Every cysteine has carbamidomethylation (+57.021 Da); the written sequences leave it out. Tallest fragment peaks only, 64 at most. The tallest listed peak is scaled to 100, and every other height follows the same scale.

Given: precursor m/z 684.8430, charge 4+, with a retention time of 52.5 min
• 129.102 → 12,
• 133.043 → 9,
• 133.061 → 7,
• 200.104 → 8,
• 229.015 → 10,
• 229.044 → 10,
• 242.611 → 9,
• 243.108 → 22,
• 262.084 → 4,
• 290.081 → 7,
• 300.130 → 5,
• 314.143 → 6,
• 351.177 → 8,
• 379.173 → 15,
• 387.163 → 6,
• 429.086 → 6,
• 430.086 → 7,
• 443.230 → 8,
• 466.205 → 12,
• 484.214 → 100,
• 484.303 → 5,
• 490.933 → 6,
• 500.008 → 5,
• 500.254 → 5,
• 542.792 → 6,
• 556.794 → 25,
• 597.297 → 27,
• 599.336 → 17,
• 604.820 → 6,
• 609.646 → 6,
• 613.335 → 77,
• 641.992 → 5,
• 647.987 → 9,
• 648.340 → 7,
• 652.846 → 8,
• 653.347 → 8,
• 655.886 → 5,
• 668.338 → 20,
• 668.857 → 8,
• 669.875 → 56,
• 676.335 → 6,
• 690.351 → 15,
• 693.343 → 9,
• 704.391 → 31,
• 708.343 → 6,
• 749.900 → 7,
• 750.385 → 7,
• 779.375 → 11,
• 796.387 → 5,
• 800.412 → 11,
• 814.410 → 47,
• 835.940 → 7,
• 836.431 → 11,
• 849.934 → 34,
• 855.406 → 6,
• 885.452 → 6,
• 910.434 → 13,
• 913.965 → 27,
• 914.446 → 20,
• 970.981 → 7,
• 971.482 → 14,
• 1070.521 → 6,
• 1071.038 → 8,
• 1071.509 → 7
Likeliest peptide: RVDRKDDGGIIICEAQNQALPSGHS, near certain, 99%
PTMs: only the fixed ones
Molecular formula: C112H186N38O40S
Theoretical neutral mass: 2735.3409 Da
Bond coverage: 16 of 24
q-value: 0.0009
Taxon: Homo sapiens
Neutral mass: 2735.343 Da
Specificity: one end was not made by the enzyme
Order not shown by the fragments: R1-D7, H24-S25
Ions assigned: 133.043 imm(C(cam)), 200.104 int(AQ), 242.611 y5 2+, 243.108 y2, 262.084 int(CE-CO), 290.081 int(CE), 300.130 y3, 314.143 int(AQN), 379.173 int(PSGH), 387.163 y4, 443.230 b7 2+, 466.205 y5-H2O, 484.214 y5, 500.254 b9 2+, 556.794 b10 2+, 597.297 y6, 604.820 b11-NH3 2+, 609.646 b16 3+, 613.335 b11 2+, 668.338 y7, 669.875 b12 2+, 690.351 b18 3+, 749.900 b13 2+, 779.375 y8-NH3, 796.387 y8, 814.410 b14 2+, 849.934 b15 2+, 885.452 b7, 910.434 y9, 913.965 b16 2+, 970.981 b17 2+, 971.482 b17 2+ M+1, 1070.521 b19 2+

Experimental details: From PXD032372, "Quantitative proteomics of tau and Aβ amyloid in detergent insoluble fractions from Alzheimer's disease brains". The origin of the sample is Homo sapiens. Sample conditions: material: frontal cortex; clinical group: Alzheimer's disease. Cleaved with Lys-N. Run on Orbitrap Eclipse, fragmented with HCD.